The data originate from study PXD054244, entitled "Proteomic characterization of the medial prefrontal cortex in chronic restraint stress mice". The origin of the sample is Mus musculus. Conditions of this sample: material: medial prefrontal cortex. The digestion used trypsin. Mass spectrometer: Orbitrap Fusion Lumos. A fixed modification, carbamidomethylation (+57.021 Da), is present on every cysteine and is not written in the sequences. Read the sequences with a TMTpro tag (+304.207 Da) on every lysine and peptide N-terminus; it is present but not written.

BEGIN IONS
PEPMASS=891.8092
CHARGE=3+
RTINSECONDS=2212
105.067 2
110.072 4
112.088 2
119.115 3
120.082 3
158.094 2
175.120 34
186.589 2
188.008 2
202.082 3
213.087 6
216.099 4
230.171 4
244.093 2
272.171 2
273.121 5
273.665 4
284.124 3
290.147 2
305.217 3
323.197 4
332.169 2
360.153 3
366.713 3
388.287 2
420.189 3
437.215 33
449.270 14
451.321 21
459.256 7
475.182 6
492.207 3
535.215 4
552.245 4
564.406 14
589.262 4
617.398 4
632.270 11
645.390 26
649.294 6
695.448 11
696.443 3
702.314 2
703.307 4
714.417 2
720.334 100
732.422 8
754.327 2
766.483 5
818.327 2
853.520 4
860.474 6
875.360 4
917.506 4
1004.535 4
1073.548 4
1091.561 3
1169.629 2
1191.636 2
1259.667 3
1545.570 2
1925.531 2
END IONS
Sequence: GSPVSQGSSVSLNSNDSAMLK
P(correct): 99%
Modifications: only the fixed ones
Molecular formula: C99[13C]14H191N27[15N]4O40S
Theoretical neutral mass: 2672.3936 Da
Precursor mass error: +4.5 ppm
Explained intensity: 33%
Bond coverage: 13 of 20
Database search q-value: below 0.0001
From protein: Signal-induced proliferation-associated 1-like protein 1 (Sipa1l1, Q8C0T5)
Residues: 113-133
Species: Mus musculus
Annotated peaks:
451.321  y1
564.406  y2
695.448  y3
766.483  y4
853.520  y5
1169.629  y8
449.270  b2
645.390  b4
732.422  b5
860.474  b6
917.506  b7
1004.535  b8
1091.561  b9
714.417  b5-H2O
1073.548  b9-H2O
1259.667  b11-H2O
617.398  a4
273.121  SQG internal
360.153  SQGS internal
305.217  cleaved tag